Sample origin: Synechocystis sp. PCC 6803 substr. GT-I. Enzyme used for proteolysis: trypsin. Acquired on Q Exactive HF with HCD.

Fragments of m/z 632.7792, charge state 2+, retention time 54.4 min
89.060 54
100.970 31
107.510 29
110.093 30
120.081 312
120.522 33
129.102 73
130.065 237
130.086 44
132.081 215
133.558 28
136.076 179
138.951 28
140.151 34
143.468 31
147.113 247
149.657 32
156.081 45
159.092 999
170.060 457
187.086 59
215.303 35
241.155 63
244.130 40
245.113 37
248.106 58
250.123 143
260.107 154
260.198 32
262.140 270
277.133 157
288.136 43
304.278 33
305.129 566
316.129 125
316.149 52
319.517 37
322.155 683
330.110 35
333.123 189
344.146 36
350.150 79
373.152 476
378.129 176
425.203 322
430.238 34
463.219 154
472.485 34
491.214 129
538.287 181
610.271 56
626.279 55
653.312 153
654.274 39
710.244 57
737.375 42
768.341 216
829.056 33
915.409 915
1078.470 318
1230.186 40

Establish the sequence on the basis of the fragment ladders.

Given a precursor m/z of 632.7792 and a charge of 2+, the neutral mass equals 1263.544 Da.

With water plus a proton (19.018) as the starting point, the y ladder from the C-terminus reads:
y1 147.113: +128.095 = K
y2 262.140: +115.027 = D
y3 425.203: +163.063 = Y
y4 538.287: +113.084 = L/I
y5 653.312: +115.025 = D
y6 768.341: +115.029 = D
y7 915.409: +147.068 = F
y8 1078.470: +163.061 = Y
Last y ion to whole peptide (MH+): 186.08 = W

Match: WYFDDLYDK, calculated mass 1263.545 Da. The masses do not tell L from I, so that choice is not read from the ladders.

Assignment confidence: secure, 99%
Annotated peaks: 159.092 W immonium | 915.409 y7 | 322.155 a2 | 425.203 y3 | 1078.470 y8 | 120.081 F immonium | 262.140 y2 | 147.113 y1 | 768.341 y6 | 538.287 y4 | 136.076 Y immonium | 378.129 internal-FDD | 653.312 y5 | 491.214 internal-FDDL | 350.150 b2 | 129.102 y1-H2O | 130.086 y1-NH3 | 244.130 y2-H2O | 245.113 y2-NH3 | 344.146 internal-DDL